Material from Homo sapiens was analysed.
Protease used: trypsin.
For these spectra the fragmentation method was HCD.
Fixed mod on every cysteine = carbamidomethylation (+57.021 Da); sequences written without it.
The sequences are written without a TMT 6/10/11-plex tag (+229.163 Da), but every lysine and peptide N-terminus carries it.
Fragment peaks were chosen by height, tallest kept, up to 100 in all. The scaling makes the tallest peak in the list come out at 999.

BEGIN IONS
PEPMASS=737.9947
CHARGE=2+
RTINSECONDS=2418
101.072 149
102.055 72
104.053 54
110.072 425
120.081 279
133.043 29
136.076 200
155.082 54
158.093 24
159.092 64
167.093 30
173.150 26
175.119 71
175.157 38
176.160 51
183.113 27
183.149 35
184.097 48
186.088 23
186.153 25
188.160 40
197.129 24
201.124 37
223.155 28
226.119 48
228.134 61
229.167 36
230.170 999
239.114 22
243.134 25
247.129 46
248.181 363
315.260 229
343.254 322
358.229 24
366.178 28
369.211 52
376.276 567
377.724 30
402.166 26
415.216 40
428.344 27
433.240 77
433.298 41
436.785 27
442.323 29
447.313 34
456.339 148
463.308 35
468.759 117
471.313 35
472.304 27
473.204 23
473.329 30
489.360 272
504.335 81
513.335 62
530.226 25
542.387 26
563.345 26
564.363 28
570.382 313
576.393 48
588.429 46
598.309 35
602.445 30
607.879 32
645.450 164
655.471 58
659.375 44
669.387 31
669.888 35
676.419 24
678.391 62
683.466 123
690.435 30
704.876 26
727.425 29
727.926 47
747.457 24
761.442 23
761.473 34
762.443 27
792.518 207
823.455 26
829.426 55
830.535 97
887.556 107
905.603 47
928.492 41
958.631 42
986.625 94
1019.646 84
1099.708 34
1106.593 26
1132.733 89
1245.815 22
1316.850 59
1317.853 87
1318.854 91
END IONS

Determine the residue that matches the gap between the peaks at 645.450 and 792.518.
The gap is 147.068, which matches phenylalanine (F), residue mass 147.068.

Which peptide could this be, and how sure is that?
ILNIFGVIK
Est. probability: 0.99
Competing matches: none

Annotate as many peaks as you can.
- 120.081: immonium F
- 230.170: tag ion
- 315.260: a1
- 343.254: b1
- 376.276: y1
- 428.344: a2
- 456.339: b2
- 489.360: y2
- 542.387: a3
- 570.382: b3
- 588.429: y3
- 645.450: y4
- 655.471: a4
- 683.466: b4
- 792.518: y5
- 830.535: b5
- 887.556: b6
- 905.603: y6
- 958.631: a7
- 986.625: b7
- 1019.646: y7
- 1099.708: b8
- 1132.733: y8

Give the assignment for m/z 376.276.
m/z 376.276 is identified as y1, representing the last residue (K), charge 1+.